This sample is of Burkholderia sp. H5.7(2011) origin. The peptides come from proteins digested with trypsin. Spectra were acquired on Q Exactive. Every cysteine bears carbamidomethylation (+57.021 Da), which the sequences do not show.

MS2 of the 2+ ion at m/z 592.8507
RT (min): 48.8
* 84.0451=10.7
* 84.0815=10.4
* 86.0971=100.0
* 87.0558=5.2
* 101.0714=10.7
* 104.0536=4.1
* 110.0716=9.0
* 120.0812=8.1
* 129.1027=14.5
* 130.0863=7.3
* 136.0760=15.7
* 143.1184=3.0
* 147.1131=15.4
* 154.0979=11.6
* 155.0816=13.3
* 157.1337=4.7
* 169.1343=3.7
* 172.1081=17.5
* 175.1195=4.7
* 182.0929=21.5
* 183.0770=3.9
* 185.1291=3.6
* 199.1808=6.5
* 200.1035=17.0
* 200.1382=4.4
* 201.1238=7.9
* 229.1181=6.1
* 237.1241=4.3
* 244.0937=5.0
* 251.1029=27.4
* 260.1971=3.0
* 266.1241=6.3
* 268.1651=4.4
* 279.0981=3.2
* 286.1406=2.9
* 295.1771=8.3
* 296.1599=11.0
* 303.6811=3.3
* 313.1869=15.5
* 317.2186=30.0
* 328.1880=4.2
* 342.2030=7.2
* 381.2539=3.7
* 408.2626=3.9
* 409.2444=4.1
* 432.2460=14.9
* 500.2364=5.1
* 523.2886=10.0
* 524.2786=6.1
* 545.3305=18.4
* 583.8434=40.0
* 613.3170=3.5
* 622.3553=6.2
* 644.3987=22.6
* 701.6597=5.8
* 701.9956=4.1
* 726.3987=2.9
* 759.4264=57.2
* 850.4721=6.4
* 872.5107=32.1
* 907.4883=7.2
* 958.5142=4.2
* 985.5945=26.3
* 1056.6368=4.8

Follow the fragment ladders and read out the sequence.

The 2+ precursor at m/z 592.8507 corresponds to a neutral mass of 1183.687 Da.

y ladder, starting at 19.018 for water plus a proton, read from the C-terminus:
y1 147.1131: +128.0953 = K
y2 260.1971: +113.0840 = L/I
y3 317.2186: +57.0215 = G
y4 432.2460: +115.0274 = D
y5 545.3305: +113.0845 = L/I
y6 644.3987: +99.0682 = V
y7 759.4264: +115.0277 = D
y8 872.5107: +113.0843 = L/I
y9 985.5945: +113.0838 = L/I
y10 1056.6368: +71.0423 = A
Remaining mass between the last y ion and MH+: 128.06 = Q

b ladder from the N-terminus, baseline proton = 1.007:
b2 200.1035: +199.0962 = tentatively A + Q, order unknown
b3 313.1869: +113.0834 = L/I

It matches QALLDVIDGLK, which is 1183.681 Da by calculation. Caveat: nothing in these steps tells L from I.

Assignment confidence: 0.99
Peak annotations: y1+ 147.1131, y2+ 260.1971, y3+ 317.2186, y4+ 432.2460, y5+ 545.3305, y6+ 644.3987, y7+ 759.4264, y8+ 872.5107, y9+ 985.5945, y10+ 1056.6368, b2+ 200.1035, b3+ 313.1869, y1-H2O+ 129.1027, y1-NH3+ 130.0863, b2-H2O+ 182.0929, b2-NH3+ 183.0770, b3-H2O+ 295.1771, b3-NH3+ 296.1599, b4-H2O+ 408.2626, b4-NH3+ 409.2444, b5-H2O+ 523.2886, b6-H2O+ 622.3553, b8-H2O+ 850.4721, b9-H2O+ 907.4883, a1+ 101.0714, a2+ 172.1081, precursor-H2O++ 583.8434, internal AL-CO 157.1337, internal AL 185.1291, internal LD-CO 201.1238, internal LD 229.1181, internal IDG 286.1406, internal LDV 328.1880, internal LLD 342.2030, Q-NH3 immonium 84.0451, K-NH3 immonium 84.0815, L/I immonium 86.0971